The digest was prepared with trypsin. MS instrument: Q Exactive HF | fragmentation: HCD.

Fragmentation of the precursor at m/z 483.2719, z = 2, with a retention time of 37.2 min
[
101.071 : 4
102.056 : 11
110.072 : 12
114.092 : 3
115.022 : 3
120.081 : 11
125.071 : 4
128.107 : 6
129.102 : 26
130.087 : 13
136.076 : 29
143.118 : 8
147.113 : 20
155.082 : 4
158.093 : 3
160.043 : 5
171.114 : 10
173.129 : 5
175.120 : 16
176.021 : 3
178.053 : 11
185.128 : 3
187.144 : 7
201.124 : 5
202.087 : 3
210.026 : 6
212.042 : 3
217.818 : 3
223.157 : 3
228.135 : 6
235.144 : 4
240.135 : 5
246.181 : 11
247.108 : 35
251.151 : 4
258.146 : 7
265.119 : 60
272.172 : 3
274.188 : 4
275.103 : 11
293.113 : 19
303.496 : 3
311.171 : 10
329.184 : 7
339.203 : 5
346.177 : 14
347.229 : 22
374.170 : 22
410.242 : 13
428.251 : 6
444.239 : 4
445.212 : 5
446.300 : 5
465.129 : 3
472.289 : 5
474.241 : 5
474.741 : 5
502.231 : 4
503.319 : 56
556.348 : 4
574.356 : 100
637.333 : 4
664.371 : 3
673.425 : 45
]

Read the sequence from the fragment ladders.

The neutral mass calculated from the precursor m/z 483.2719 and charge 2+ is 964.529 Da.

From the C-terminus, the y series, with water plus one proton (19.018) as its origin:
y1 147.113: +128.095 = K
y2 246.181: +99.068 = V
y3 347.229: +101.048 = T
y4 446.300: +99.071 = V
y5 503.319: +57.019 = G
y6 574.356: +71.037 = A
y7 673.425: +99.069 = V
From the last y ion to the intact peptide (MH+): 292.11 = a gap (could be E + Y, in either order)

Result: [gap 292.11]VAGVTVK, incomplete where a mass is shown.

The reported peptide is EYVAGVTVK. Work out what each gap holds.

EY accounts for the 292.11 gap (calc. 292.106).
The peptide's calculated mass is 964.523 Da.

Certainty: 99%
Explained peaks:
y1 +K	147.11
y2 +V	246.18
y3 +T	347.23
y4 +V	446.30
y5 +G	503.32
y6 +A	574.36
y7 +V	673.43
b2 +EY	293.11
y1-H2O	129.10
y1-NH3	130.09
y6-H2O	556.35
b2-H2O	275.10
b3-H2O	374.17
b4-H2O	445.21
b5-H2O	502.23
a1	102.06
a2	265.12
internal VA-CO	143.12
internal VA	171.11
internal VT-CO	173.13
internal VT	201.12
internal VAG	228.14
internal GVT-H2O	240.14
internal GVT	258.15
internal AGVT	329.18
imm Y	136.08